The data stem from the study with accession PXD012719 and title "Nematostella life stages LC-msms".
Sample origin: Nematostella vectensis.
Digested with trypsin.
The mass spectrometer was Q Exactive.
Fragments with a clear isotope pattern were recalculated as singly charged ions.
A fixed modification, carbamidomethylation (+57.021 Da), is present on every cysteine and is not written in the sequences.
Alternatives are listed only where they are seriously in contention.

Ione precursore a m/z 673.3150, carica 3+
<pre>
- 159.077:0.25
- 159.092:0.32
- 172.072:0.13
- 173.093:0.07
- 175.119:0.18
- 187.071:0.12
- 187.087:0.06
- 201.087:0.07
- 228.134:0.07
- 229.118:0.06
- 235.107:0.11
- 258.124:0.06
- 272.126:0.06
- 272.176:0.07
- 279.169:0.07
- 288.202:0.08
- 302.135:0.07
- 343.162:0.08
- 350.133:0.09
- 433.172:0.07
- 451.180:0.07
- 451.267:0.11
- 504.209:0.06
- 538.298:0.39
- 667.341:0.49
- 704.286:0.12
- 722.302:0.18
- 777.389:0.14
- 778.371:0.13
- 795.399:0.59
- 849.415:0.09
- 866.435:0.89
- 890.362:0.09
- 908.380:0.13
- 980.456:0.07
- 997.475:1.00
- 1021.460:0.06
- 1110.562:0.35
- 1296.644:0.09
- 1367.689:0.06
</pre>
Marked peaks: 175.119 [y1], 288.202 [y2], 451.267 [y3], 538.298 [y4], 667.341 [y5], 795.399 [y6], 866.435 [y7], 997.475 [y8], 1110.562 [y9], 1296.644 [y10], 1367.689 [y11], 187.071 [b2], 350.133 [b3], 451.180 [b4], 722.302 [b7], 908.380 [b8], 1021.460 [b9], 777.389 [y6-H2O], 778.371 [y6-NH3], 849.415 [y7-NH3], 980.456 [y8-NH3], 433.172 [b4-H2O], 504.209 [b5-H2O], 704.286 [b7-H2O], 890.362 [b8-H2O], 159.077 [a2], 173.093 [internal TA], 201.087 [internal AE], 235.107 [internal AY], 258.124 [internal AW], 272.126 [internal AEA], 302.135 [internal TAE], 159.092 [immonium W]
Best candidate: DAYTAEAWIMAQESYLR
Match confidence: confident
PTMs: none | Elemental formula: C90H132N22O29S | Monoisotopic mass: 2016.9251 Da | Bond coverage: 14 of 16 | Organism: Nematostella vectensis | Measured neutral mass: 2016.923 Da